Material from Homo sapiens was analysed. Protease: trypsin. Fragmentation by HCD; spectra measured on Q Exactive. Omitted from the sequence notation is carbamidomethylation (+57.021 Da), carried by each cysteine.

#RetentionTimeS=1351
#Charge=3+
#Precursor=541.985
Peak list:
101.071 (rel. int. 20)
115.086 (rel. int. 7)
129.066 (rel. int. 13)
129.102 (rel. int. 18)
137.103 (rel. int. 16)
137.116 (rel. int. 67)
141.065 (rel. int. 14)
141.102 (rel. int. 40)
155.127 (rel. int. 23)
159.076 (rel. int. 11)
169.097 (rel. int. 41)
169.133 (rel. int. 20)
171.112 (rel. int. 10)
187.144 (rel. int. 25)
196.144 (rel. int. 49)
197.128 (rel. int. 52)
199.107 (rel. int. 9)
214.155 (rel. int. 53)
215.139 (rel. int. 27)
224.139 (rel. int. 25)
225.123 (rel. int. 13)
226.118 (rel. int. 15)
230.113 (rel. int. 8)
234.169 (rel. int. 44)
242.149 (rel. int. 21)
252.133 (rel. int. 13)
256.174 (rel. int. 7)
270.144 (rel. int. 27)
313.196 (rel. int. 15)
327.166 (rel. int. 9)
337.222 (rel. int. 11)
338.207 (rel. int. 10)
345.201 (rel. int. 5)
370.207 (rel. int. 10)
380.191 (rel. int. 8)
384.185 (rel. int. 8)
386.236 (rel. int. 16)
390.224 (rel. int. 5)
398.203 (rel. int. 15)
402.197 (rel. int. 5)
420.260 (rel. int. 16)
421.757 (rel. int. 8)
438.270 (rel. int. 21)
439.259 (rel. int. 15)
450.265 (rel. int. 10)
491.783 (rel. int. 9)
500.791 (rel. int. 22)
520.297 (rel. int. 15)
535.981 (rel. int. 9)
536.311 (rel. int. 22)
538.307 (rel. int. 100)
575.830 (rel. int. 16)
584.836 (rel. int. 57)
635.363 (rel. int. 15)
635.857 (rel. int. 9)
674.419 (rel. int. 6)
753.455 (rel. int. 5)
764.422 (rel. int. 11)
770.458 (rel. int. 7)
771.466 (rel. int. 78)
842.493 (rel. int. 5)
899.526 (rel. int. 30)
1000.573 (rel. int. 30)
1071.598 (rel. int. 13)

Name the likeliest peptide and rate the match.
QLLTPATGAPK[Label:13C(6)15N(2)]PQGTK[Label:13C(6)15N(2)], 99%

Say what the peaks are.
y1 155.127
y2 256.174
y3 313.196
y5 538.307
y6 674.419
y7 771.466
y7(2+) 386.236
y8 842.493
y8(2+) 421.757
y9 899.526
y9(2+) 450.265
y10 1000.573
y10(2+) 500.791
y11 1071.598
y11(2+) 536.311
y12(2+) 584.836
y13(2+) 635.363
b2 242.149
y1-18 137.116
y5-18 520.297
y7-18 753.455
y10-18(2+) 491.783
y12-18(2+) 575.830
b2-18 224.139
b2-17 225.123
b3-18 337.222
b3-17 338.207
b4-18 438.270
b4-17 439.259
b8-18 764.422
a1 101.071
a2 214.155
precursor-18(3+) 535.981
int. GA 129.066
int. TG-18 141.065
int. PA-28 141.102
int. TG 159.076
int. PA 169.097
int. TP-28 171.112
int. LT-28 187.144
int. LT-18 197.128
int. TP 199.107
int. LT 215.139
int. PQ 226.118
int. ATG 230.113
int. PK[Label:13C(6)15N(2)] 234.169
int. TPA-18 252.133
int. TPA 270.144
int. PATG 327.166
int. PQGT 384.185
int. PATGA 398.203

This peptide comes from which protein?
DNA-directed RNA polymerase I subunit RPA1 (POLR1A, O95602), residues 521 to 536.

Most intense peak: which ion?
m/z 538.307 = y5; the last 5 residues (PQGTK), charge 1+.